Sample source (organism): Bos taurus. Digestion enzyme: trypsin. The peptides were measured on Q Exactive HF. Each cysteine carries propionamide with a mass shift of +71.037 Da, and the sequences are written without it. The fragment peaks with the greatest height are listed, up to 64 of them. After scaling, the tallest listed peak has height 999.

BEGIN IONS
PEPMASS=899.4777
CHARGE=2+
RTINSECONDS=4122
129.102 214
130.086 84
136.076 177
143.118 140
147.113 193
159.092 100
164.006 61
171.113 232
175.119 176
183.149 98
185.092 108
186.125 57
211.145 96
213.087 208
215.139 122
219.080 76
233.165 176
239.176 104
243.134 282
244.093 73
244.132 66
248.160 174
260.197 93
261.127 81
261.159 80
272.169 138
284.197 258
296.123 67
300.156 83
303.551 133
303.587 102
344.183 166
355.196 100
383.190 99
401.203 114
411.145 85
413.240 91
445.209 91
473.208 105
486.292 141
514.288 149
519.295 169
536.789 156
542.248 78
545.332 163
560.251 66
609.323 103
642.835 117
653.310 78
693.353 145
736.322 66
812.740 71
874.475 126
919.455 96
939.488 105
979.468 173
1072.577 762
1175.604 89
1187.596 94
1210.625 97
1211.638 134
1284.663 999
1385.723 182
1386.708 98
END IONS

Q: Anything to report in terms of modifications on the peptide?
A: None.

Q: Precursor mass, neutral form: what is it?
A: 1796.941 Da, calculated as (m/z − 1.00728) × 2.

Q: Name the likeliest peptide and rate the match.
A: GLLETPDPTGNALMQLK [near certain]

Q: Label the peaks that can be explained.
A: 1284.663 y12+, 1072.577 y10+, 243.134 LE internal, 284.197 b3+, 171.113 b2+, 129.102 y1-H2O+, 213.087 PD internal, 147.113 y1+, 1385.723 y13+, 519.295 y4+, 344.183 LET internal, 536.789 y10++, 514.288 b5+, 693.353 y13++, 486.292 a5+, 143.118 a2+, 874.475 y8+, 215.139 LE-CO internal, 642.835 y12++, 185.092 PD-CO internal, 1187.596 y11+, 260.197 y2+, 413.240 b4+, 130.086 y1-NH3+

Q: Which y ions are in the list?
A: y1, y2, y4, y8, y10, y11, y12 and y13.